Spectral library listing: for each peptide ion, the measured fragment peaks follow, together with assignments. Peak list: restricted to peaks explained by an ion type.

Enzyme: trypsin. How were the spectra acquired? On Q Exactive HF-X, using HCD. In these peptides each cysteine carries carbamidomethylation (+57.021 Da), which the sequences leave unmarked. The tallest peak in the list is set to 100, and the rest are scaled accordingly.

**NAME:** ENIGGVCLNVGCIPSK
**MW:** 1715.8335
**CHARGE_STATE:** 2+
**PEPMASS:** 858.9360
#Peak m/z	I(rel)	Ion
129.104	5	y1-18
147.115	7	y1
226.085	21	b2-18
228.137	5	internal NI
234.148	8	y2
244.096	66	b2
313.192	5	y3-18
331.202	100	y3
339.170	9	b3-18
357.181	7	b3
388.170	5	internal CLN
396.190	11	b4-18
444.287	11	y4
453.213	15	b5-18
454.200	8	b5-17
471.228	5	b5
487.240	7	internal VCLN
542.300	6	a6
552.285	8	b6-18
553.271	9	b6-17
570.297	7	b6
604.322	4	y5
661.343	37	y6
760.411	15	y7
874.456	28	y8
987.542	17	y9
1038.510	6	b10-18
1147.575	52	y10
1246.643	8	y11
1303.667	15	y12
1360.689	39	y13
Assignment confidence: 99%